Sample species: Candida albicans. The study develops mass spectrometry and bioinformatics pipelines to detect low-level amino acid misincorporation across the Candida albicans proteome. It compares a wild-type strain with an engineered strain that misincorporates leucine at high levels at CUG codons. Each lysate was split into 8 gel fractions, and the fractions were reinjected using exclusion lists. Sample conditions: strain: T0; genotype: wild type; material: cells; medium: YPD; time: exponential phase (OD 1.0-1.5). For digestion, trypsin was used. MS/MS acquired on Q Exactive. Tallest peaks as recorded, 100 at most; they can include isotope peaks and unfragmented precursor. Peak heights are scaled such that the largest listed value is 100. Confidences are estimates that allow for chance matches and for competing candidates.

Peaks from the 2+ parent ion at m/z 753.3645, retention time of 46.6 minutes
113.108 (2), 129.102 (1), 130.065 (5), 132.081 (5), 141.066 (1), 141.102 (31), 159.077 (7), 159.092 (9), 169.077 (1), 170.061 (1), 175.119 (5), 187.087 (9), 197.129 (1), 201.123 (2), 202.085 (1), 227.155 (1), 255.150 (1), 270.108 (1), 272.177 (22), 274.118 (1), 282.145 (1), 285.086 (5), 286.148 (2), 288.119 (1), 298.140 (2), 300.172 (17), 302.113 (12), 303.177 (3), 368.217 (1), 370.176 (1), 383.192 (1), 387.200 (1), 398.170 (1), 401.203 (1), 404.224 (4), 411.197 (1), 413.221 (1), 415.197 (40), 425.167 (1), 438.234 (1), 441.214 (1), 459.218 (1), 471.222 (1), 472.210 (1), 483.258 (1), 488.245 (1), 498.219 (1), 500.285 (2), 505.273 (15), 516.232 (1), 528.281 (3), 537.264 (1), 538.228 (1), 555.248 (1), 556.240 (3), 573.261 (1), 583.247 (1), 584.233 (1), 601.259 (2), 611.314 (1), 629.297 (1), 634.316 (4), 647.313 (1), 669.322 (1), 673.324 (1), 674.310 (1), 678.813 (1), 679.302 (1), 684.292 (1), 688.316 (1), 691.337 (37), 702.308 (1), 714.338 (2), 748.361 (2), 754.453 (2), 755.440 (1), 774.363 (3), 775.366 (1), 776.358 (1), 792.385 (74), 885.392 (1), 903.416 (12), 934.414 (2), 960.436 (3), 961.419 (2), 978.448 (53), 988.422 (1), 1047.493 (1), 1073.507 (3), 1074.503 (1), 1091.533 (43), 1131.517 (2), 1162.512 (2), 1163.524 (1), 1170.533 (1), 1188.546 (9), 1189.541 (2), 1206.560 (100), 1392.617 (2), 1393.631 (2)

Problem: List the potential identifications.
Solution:
#1 LWDLE(cam)TGETTQR | 90%

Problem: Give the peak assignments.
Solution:
y1	175.119
y2	303.177
y3	404.224
y4	505.273
y5	634.316
y6	691.337
y7	792.385
y8	978.448
y9	1091.533
y10	1206.560
b2	300.172
b3	415.197
b4	528.281
y2-NH3	286.148
y4-NH3	488.245
y6-H2O	673.324
y6-NH3	674.310
y8-H2O	960.436
y8-NH3	961.419
y9-H2O²⁺	537.264
y10-H2O	1188.546
y11-NH3²⁺	688.316
a2	272.177
a3	387.200
a4	500.285
int(TG-H2O)	141.066
int(TG)	159.077
int(E(cam)T-H2O)	270.108
int(WD-CO)	274.118
int(E(cam)T)	288.119
int(WD)	302.113
int(LE(cam)T-H2O)	383.192
int(LE(cam)T)	401.203
int(DLE(cam)T)	516.232
int(WDLE(cam))	601.259
immonium W	159.092
y10-H2O M+1	1189.541

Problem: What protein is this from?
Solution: Small ribosomal subunit protein RACK1 (ASC1, P83774), residues 92 to 103.

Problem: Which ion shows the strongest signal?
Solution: m/z 1206.560 is labelled y10, which refers to the last 10 residues (DLETGETTQR), charge 1+.

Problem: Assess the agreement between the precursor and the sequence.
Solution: The calculated value is m/z 753.3652, and the resulting error is -0.9 ppm.